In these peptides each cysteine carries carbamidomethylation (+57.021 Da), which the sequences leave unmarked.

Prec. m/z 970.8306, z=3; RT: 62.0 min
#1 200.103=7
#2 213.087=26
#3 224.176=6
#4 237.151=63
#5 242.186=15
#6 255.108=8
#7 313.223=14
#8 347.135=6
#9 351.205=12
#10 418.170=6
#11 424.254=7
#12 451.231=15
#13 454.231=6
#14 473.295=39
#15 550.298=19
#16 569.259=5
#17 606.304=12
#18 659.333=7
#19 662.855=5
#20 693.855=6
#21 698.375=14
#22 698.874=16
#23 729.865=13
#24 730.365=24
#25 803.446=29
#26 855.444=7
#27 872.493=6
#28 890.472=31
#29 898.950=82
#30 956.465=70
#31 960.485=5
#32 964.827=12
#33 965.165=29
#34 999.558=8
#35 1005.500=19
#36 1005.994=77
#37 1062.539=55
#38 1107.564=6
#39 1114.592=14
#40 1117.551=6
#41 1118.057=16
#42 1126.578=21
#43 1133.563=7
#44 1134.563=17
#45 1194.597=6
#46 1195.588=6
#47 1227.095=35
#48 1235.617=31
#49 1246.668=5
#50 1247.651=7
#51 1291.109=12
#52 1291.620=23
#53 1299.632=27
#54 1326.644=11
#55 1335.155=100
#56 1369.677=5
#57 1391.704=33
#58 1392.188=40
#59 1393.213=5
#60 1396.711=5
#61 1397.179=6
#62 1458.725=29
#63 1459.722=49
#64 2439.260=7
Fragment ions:
ion	m/z
y4	473.295
y4^2+	237.151
y6^2+ +LD	351.205
y11^2+	662.855
y12^2+ +A	698.375
y16^2+	898.950
y17^2+ +D	956.465
y18^2+ +V	1005.994
y19^2+ +L	1062.539
y20^2+ +Q	1126.578
y22^2+ +QW(diox)	1299.632
y23^2+ +A	1335.155
y24^2+ +I	1391.704
b2 +KI	242.186
b3 +A	313.223
b8	999.558
b9 +D	1114.592
b12^2+ +SNA	693.855
y8-17	960.485
y9-17	1107.564
y10-17	1194.597
y20-17^2+	1118.057
y21-17^2+	1227.095
y22-17^2+	1291.109
y23-17^2+	1326.644
b2-18	224.176
b4-17	424.254
b12-17	1369.677
prec-18^3+	964.827
prec-17^3+	965.165
internal-AQ	200.103
internal-QW(diox)	347.135
internal-AQW(diox)	418.170
y12^2+ iso1	698.874
y22-17^2+ iso1	1291.620
What it could be:
1. KIAQW(diox)QLVDSNAEALSFFELDAARR | high
Mods: dioxidation on W5 | Calculated monoisotopic mass: 2909.4672 Da | Mass error: +1.0 ppm | Bonds covered: 13 of 24 | Protein match: Soluble lytic murein transglycosylase SdpA (sdpA, A0A0H3C7P1) | Organism: Caulobacter vibrioides

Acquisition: The sample was taken from Caulobacter vibrioides. The study maps protein interaction partners of the cell-division regulator DipM and its autolysin targets in Caulobacter crescentus by crosslinking co-immunoprecipitation and mass spectrometry. These runs belong to the SdpA-FLAG bait experiment, in which the FLAG-tagged lytic transglycosylase SdpA is compared with an untagged SdpA control strain. Experimental condition: strain: NA1000 derivative; material: cells; extract: anti-FLAG co-immunoprecipitation after formaldehyde crosslinking. The protease used was trypsin. Instrument: Q Exactive Plus (fragmentation by HCD).